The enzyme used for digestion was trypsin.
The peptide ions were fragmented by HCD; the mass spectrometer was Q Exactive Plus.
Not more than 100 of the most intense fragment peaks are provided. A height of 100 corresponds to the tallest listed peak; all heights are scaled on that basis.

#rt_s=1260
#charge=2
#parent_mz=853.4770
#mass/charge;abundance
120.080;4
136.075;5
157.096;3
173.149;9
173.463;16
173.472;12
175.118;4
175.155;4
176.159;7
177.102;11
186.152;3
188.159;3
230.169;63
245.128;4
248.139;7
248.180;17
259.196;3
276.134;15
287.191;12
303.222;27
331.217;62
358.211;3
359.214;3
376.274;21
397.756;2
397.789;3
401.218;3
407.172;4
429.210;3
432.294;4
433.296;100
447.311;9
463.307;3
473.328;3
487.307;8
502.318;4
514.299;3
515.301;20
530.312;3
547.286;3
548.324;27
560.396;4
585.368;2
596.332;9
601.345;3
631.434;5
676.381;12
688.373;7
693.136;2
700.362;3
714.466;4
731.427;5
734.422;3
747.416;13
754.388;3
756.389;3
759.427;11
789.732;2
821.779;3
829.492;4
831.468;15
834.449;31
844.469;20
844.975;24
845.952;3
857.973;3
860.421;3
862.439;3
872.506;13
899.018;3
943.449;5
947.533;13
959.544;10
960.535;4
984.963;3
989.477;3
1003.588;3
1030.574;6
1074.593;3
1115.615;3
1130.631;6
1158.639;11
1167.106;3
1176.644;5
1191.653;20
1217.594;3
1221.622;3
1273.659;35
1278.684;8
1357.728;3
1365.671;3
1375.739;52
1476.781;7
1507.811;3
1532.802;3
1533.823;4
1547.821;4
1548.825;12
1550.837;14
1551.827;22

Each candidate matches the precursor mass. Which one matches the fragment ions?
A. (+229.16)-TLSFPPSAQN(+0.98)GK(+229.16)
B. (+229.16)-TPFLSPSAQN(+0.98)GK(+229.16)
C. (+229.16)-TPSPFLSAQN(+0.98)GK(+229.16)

Selected: C, (+229.16)-TPSPFLSAQN(+0.98)GK(+229.16).

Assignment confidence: firm
Fragment matches:
120.080,F immonium
230.169,cleaved tag
245.128,PF internal
303.222,a1
331.217,b1
358.211,PFL internal
376.274,y1
429.210,PSPF internal
433.296,y2
487.307,a3
515.301,b3
530.312,y3-H2O
548.324,y3
596.332,y9²⁺
676.381,y4
688.373,y11²⁺
731.427,a5
747.416,y5
759.427,b5
834.449,y6
844.469,parent-H2O²⁺
844.975,parent-H2O²⁺ isotope
872.506,b6
947.533,y7
959.544,b7
1030.574,b8
1130.631,a9
1158.639,b9
1191.653,y9
1273.659,b10
1278.684,y10
1357.728,y11-H2O
1375.739,y11